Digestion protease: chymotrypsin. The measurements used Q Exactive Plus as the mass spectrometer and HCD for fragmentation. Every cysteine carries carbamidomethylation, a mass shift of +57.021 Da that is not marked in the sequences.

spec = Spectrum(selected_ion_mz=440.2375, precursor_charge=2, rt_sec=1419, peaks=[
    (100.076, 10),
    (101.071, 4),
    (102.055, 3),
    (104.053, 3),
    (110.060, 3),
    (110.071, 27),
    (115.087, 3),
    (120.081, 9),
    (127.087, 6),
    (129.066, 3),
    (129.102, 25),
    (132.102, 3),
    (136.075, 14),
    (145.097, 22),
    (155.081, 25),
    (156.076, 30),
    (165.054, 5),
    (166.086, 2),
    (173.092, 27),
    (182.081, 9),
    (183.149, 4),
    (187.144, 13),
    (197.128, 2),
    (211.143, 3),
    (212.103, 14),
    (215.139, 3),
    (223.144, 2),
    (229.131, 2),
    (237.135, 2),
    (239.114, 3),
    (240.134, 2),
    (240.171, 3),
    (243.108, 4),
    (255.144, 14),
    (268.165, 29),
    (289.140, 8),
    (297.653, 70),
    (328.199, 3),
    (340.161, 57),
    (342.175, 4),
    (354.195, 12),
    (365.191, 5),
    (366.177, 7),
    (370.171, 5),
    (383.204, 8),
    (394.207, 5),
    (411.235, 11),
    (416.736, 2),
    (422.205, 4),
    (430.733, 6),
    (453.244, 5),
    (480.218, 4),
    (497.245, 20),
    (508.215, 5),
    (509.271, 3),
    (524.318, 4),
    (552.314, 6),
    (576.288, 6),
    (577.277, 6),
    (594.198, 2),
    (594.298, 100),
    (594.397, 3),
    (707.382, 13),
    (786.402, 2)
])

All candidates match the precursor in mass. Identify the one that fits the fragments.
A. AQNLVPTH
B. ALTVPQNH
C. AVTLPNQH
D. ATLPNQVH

Choose D, ATLPNQVH.

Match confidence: very strong
Annotated peaks: 594.298 -> y(5) | 297.653 -> y(5)++ | 340.161 -> int(PNQ) | 156.076 -> y(1) | 268.165 -> b(3)-H2O | 173.092 -> b(2) | 110.071 -> immonium H | 155.081 -> b(2)-H2O | 145.097 -> a(2) | 497.245 -> y(4) | 255.144 -> y(2) | 212.103 -> int(PN) | 187.144 -> int(TL-CO) | 707.382 -> y(6) | 354.195 -> y(6)++ | 289.140 -> y(5)-NH3++ | 383.204 -> y(3) | 366.177 -> y(3)-NH3 | 577.277 -> y(5)-NH3 | 365.191 -> y(3)-H2O | 453.244 -> int(LPNQ) | 342.175 -> int(NQV) | 101.071 -> immonium Q | 480.218 -> y(4)-NH3 | 243.108 -> int(NQ) | 183.149 -> int(LP-CO) | 215.139 -> int(TL) | 211.143 -> int(LP) | 197.128 -> int(TL-H2O) | 237.135 -> y(2)-H2O